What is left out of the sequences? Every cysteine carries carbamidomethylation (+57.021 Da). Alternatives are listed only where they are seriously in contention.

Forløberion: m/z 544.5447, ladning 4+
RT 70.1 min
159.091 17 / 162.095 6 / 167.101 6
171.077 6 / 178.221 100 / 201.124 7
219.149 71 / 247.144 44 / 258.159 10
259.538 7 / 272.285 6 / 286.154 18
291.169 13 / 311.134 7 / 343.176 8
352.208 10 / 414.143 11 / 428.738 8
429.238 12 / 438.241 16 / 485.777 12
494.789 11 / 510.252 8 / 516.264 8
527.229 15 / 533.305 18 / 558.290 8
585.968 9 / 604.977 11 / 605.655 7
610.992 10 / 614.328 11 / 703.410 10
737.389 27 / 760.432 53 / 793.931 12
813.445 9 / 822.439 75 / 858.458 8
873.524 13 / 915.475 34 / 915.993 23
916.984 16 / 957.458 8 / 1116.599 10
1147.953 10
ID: VFVWGLNDKDQLGGLK(+114.04)GSK
Probability correct: 0.99
Modified residues: a diglycine remnant of ubiquitin on K16
Elemental formula: C98H155N27O29
Precursor mass error: +0.6 ppm
Matched intensity: 55%
Cleavages seen: 11 of 18
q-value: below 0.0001
Neutral mass: 2174.150 Da
Residues the ladder does not order: V1-F2, N7-K9, D10-Q11, G14-L15, G17-K19
Peak identities:
291.17: y(3)
533.31: y(4)
703.41: y(6)
352.21: y(6)^2+
760.43: y(7)
873.52: y(8)
1116.60: y(10)
737.39: y(13)^2+
793.93: y(14)^2+
822.44: y(15)^2+
915.48: y(16)^2+
247.14: b(2)
813.45: y(15)-H2O^2+
219.15: a(2)
258.16: internal VW-CO
286.15: internal VW
343.18: internal VWG
159.09: immonium W

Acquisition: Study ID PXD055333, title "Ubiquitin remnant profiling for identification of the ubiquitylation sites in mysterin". The sample material stems from Homo sapiens. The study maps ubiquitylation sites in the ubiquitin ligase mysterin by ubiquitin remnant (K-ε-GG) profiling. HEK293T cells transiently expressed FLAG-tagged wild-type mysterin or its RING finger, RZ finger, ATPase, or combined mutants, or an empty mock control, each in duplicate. Sample conditions: strain: HEK293T; material: cells; genotype: mysterin RZ finger mutant (H4509A) overexpression; extract: K-ε-GG ubiquitin remnant peptide enrichment. Protein cleavage by trypsin. For these measurements the instrument was Orbitrap Fusion Lumos and fragmentation was done by HCD.